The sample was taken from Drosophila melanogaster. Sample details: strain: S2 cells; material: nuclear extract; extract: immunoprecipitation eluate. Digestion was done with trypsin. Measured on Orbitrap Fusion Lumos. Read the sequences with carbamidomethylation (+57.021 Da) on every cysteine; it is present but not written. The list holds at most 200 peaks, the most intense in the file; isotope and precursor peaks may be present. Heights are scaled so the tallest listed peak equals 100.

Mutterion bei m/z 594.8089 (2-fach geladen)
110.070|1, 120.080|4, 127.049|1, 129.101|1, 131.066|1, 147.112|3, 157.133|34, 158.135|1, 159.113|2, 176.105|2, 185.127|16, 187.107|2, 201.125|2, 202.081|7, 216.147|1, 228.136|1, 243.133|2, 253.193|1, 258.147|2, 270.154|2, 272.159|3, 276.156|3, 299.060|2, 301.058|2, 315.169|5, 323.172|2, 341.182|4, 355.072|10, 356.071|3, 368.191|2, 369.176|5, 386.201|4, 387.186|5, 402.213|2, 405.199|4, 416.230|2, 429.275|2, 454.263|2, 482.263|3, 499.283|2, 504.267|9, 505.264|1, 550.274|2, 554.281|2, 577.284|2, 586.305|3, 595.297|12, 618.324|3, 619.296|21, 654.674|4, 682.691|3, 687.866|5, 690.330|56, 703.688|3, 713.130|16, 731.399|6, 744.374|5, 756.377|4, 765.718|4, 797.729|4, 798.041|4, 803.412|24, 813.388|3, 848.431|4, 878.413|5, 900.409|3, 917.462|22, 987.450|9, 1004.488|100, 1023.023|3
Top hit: ALSNLADVEEK - almost certain, 99%
Modifications: none
Elemental formula: C50H85N13O20
Calculated monoisotopic mass: 1187.6034 Da
Precursor error: -0.1 ppm
Explained intensity: 71%
Bond coverage: 9 of 10
Taxon: Drosophila melanogaster
Observed mass: 1187.603 Da
Stretches of unproven order: A1-L2
Fragment annotation: 129.101 y1-H2O, 147.112 y1, 157.133 a2, 158.135 a2 M+1, 185.127 b2, 201.125 int. LS, 202.081 int. SN, 228.136 int. NL, 258.147 y2-H2O, 272.159 b3, 276.156 y2, 315.169 int. LSN, 368.191 b4-H2O, 369.176 b4-NH3, 386.201 b4, 387.186 y3-H2O, 402.213 y7(2+), 405.199 y3, 482.263 b5-NH3, 499.283 b5, 504.267 y4, 586.305 prec-NH3(2+), 619.296 y5, 690.330 y6, 803.412 y7, 917.462 y8, 987.450 y9-NH3, 1004.488 y9